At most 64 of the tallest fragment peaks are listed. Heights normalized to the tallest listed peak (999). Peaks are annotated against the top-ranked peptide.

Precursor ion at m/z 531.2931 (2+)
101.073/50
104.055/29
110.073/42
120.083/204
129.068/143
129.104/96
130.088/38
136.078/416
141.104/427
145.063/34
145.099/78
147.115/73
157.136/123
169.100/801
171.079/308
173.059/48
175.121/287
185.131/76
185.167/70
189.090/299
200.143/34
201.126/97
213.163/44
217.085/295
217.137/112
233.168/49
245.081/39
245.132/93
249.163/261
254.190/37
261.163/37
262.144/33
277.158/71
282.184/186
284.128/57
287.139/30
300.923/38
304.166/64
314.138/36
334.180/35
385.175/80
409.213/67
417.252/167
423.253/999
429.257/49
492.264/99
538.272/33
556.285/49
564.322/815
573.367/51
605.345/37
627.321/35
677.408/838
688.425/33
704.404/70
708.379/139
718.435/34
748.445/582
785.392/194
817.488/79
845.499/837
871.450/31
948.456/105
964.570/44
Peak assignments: y_1 = 175.121, y_2 = 304.166, y_3 = 417.252, y_4 = 564.322, y_5 = 677.408, y_6 = 748.445, y_7 = 845.499, y_7^2 = 423.253, b_2 = 217.085, b_3 = 314.138, b_4 = 385.175, y_2-NH3 = 287.139, b_6-H2O = 627.321, a_2 = 189.090, int PA-CO = 141.104, int AI-CO = 157.136, int PA = 169.100, int AI = 185.131, int IF-CO = 233.168, int IF = 261.163, int PAI = 282.184, int DPA = 284.128, int PAIF = 429.257, imm F = 120.083
Assignment: TDPAIFLER (0.99)
Chemical formula: C48H76N12O15
Mass error: +15.4 ppm
Explained intensity: 69%
Bonds covered: 7 of 8
Order taken from the database: T1-D2
Looks chimeric with: IYGTAFFDK (2+, m/z 531.28): y_1 = 147.115, y_2 = 262.144, b_2 = 277.158, b_3 = 334.180, y_3 = 409.213, y_4 = 556.285, y_7 = 785.392, y_8 = 948.456

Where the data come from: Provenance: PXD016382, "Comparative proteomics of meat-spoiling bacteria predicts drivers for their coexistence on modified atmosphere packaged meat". The sample: material: bacterial cells; medium: meat simulation medium; time: exponential growth phase. Enzyme used for proteolysis: trypsin. The measurements used Q Exactive HF-X as the mass spectrometer and HCD for fragmentation.